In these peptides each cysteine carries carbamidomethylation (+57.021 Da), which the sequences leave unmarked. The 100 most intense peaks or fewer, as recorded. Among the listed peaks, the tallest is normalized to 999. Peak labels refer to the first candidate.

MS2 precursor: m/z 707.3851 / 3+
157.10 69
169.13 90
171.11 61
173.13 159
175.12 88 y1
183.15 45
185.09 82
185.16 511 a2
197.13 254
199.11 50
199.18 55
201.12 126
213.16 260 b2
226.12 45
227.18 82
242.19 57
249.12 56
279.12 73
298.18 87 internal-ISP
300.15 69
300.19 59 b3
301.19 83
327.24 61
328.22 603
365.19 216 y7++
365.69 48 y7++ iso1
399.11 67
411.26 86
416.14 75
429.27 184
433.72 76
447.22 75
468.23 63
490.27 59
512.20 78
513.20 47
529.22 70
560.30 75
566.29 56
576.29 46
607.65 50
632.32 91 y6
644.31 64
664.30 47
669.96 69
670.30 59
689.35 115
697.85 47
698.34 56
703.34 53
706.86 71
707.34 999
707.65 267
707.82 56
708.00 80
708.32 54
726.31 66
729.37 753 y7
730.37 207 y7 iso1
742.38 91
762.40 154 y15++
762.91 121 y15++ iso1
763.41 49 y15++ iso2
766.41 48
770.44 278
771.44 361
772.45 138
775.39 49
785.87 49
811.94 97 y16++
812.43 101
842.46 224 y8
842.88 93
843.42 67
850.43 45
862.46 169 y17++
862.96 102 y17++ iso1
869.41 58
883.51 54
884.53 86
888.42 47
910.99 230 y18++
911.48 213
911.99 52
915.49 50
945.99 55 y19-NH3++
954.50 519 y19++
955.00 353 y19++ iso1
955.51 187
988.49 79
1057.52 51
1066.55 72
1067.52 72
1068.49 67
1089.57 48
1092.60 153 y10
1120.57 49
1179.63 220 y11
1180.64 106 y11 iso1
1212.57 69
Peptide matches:
#1 VISPTVGSSLSHLLPPAMSAR, secure, 99%
Molecular formula: C93H158N26O28S; Monoisotopic mass: 2119.1460 Da; Precursor mass error: -5.9 ppm; Cleavages seen: 11 of 20; Measured neutral mass: 2119.133 Da

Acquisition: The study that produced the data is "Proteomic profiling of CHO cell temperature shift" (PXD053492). The origin of the sample is Cricetulus griseus. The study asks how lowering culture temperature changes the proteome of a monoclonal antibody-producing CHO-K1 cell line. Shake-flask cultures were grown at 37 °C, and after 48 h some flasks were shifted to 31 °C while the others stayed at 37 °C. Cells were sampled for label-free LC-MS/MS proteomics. Experimental condition: strain: CHO-K1 (monoclonal antibody producing); material: cells; medium: SFM-II; treatment: 37 °C (no shift). The digest was prepared with trypsin. Instrument: Orbitrap Eclipse (fragmentation by HCD).